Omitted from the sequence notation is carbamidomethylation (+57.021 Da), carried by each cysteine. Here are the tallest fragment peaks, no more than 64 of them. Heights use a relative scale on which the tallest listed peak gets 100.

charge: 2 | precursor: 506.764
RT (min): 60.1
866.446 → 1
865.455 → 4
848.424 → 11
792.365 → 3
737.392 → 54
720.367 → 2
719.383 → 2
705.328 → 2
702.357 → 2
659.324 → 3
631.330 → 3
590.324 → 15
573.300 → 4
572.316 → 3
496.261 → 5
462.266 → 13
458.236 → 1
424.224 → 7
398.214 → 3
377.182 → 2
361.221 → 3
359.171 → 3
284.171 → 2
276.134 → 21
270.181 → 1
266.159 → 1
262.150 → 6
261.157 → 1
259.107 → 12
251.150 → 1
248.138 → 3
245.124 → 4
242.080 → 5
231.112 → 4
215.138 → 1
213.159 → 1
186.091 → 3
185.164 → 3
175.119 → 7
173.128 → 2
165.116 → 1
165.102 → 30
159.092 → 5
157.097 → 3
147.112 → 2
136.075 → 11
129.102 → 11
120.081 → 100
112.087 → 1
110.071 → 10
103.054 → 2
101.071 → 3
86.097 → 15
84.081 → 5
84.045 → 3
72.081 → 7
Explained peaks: 175.119 (y1 +R) | 262.150 (y2 +S) | 361.221 (y3 +V) | 462.266 (y4 +T) | 590.324 (y5 +Q) | 737.392 (y6 +F) | 865.455 (y7 +Q) | 276.134 (b2 +FQ) | 245.124 (y2-NH3) | 572.316 (y5-H2O) | 573.300 (y5-NH3) | 719.383 (y6-H2O) | 720.367 (y6-NH3) | 848.424 (y7-NH3) | 424.224 (y7-H2O++) | 259.107 (b2-NH3) | 248.138 (a2) | 359.171 (int. FQT-H2O) | 377.182 (int. FQT) | 72.081 (Imm-V) | 84.045 (Imm-Q-NH3) | 101.071 (Imm-Q) | 112.087 (Imm-R-NH3) | 120.081 (Imm-F)
ID: FQFQTVSR
Match probability: 99%
Modified residues: none | Calculated monoisotopic mass: 1011.5138 Da | Protein match: Vitellogenin (MEDL_8662, A0A8S3QDI8) | Position in protein: 78-85 | Neutral mass: 1011.513 Da | Stretches of unproven order: none

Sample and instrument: Sample species: Mytilus edulis. The sample: material: digestive gland mitochondria; extract: phosphoprotein enrichment; treatment: normoxic control. The proteins had been digested by trypsin. Recorded on Q Exactive.